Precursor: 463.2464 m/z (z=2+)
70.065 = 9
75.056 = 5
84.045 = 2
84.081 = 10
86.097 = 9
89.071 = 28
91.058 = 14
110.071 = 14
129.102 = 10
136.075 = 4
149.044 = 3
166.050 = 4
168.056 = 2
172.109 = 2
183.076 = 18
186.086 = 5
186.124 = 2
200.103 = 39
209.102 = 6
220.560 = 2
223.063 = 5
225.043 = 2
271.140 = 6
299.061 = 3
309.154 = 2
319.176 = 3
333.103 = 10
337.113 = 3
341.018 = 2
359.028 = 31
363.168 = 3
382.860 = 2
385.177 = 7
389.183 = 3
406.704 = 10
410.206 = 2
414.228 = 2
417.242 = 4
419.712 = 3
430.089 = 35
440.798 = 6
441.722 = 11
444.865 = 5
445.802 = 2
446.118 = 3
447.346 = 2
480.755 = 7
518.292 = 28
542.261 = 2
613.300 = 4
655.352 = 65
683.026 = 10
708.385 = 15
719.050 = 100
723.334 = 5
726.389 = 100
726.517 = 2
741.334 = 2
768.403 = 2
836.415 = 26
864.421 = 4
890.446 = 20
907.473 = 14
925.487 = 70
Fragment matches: 417.242 y3 +REL; 518.292 y4 +T; 655.352 y5 +H; 726.389 y6 +A; 200.103 b2 +AQ; 271.140 b3 +A; 319.176 y5-H2O 2+; 708.385 y6-H2O; 183.076 b2-NH3; 389.183 b7-NH3 2+; 172.109 a2; 925.487 p; 84.045 imm(E-H2O); 86.097 imm(L/I); 110.071 imm(H)
Potential peptides:
#1 AQAHTREL (confidence 95%)
Modifications: none
Calculated monoisotopic mass: 924.4777 Da
Mass error: +0.6 ppm
Matched intensity: 45%
Cleavages seen: 4 of 7
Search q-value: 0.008
Protein: E3 ubiquitin-protein ligase BRE1B (RNF40, O75150)
Position in protein: 226-233
Measured neutral mass: 924.478 Da

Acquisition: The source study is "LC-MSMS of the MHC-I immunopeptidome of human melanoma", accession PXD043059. This sample is of Homo sapiens origin. Recorded for this sample: extract: MHC class I immunoprecipitated peptides. Protease: none. MS used: orbitrap.